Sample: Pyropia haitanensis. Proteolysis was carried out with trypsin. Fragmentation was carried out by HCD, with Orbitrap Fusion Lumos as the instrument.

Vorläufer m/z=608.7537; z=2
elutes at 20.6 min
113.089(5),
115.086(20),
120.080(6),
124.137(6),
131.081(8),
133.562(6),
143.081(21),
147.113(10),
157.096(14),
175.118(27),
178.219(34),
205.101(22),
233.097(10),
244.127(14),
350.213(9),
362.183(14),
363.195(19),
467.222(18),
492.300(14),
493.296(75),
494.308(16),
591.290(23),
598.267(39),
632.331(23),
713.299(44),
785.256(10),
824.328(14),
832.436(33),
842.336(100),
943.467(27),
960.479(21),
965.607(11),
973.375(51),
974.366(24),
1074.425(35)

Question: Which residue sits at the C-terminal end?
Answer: R, arginine.

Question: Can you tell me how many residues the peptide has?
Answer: Residues: 10.

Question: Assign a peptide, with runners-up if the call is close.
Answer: AATMEDMYER 0.99

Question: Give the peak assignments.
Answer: 115.086 = a2, 143.081 = b2, 175.118 = y1, 205.101 = int. TM-CO, 233.097 = int. TM, 244.127 = b3, 467.222 = y3, 598.267 = y4, 713.299 = y5, 824.328 = y6-H2O, 842.336 = y6, 973.375 = y7, 1074.425 = y8

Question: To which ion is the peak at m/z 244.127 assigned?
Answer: The ion observed at m/z 244.127 is b3. It represents the first 3 residues (AAT), charge 1+.

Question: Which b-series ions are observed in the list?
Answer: b2 and b3.

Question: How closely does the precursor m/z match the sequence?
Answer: Using the theoretical m/z of 608.7523, one obtains an error of +2.3 ppm.